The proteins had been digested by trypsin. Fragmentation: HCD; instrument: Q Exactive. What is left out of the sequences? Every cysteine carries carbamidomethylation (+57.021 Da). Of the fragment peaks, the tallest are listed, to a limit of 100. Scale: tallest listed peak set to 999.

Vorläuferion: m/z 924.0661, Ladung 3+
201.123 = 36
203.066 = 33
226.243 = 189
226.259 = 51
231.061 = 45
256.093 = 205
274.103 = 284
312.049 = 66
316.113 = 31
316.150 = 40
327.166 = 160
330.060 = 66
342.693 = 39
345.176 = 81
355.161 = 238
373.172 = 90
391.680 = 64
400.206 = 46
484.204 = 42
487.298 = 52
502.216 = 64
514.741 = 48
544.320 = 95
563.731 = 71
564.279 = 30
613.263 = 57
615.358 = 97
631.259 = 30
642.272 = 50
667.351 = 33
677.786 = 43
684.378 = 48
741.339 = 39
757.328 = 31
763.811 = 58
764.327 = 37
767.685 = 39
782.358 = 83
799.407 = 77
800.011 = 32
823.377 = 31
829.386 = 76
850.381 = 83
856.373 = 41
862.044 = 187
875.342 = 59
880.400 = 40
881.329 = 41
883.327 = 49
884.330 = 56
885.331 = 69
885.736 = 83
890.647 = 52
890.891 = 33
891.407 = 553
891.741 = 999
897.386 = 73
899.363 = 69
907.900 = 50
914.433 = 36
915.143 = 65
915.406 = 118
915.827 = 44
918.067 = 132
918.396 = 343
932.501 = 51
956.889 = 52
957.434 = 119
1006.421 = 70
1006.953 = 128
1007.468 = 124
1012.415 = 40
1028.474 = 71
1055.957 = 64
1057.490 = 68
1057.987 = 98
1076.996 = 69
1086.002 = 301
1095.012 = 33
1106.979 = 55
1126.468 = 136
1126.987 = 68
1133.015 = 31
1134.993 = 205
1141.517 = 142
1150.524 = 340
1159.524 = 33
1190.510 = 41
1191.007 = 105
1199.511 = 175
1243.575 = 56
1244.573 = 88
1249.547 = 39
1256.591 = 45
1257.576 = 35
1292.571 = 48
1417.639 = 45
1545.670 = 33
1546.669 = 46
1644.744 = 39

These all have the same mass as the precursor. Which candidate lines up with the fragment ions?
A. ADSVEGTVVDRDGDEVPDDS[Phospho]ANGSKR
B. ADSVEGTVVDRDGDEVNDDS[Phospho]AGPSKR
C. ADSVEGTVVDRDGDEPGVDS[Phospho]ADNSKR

Selected: B, ADSVEGTVVDRDGDEVNDDS[Phospho]AGPSKR.

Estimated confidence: very high, 99%
Peak labels:
201.123 → TV internal
203.066 → DS internal
231.061 → DD internal
256.093 → b3-H2O
274.103 → b3
316.150 → SVE internal
342.693 → y7-H3PO4++
345.176 → a4
355.161 → b4-H2O
373.172 → b4
391.680 → y7++
400.206 → y8-H3PO4++
484.204 → b5-H2O
487.298 → y4
502.216 → b5
514.741 → y10-H3PO4++
544.320 → y5
563.731 → y10++
564.279 → y11-H3PO4++
613.263 → y11++
615.358 → y6
642.272 → b7-H2O
677.786 → y12++
684.378 → y7-H3PO4
741.339 → b8-H2O
763.811 → y14++
764.327 → b15-H2O++
782.358 → y7
799.407 → y8-H3PO4
850.381 → y16-H3PO4++
862.044 → y24+++
891.407 → parent-H3PO4+++
891.741 → parent-H3PO4+++ M+1
897.386 → y8
907.900 → y17-H3PO4++
914.433 → y9-H3PO4
918.067 → parent-H2O+++
918.396 → parent-NH3+++
956.889 → y17++
957.434 → y18-H3PO4++
1006.421 → y18++
1012.415 → y9
1028.474 → y10-H3PO4
1055.957 → y19++
1057.490 → y20-H3PO4++
1057.987 → y20-H3PO4++ M+1
1086.002 → y21-H3PO4++
1126.468 → y10
1134.993 → y21++
1150.524 → y22-H3PO4++
1190.510 → y22-H2O++
1191.007 → y22-NH3++
1199.511 → y22++
1243.575 → y24-H3PO4++
1244.573 → b12
1249.547 → b25-H3PO4++
1256.591 → y12-H3PO4
1292.571 → y24++
1545.670 → b15
1546.669 → b15 M+1
1644.744 → b16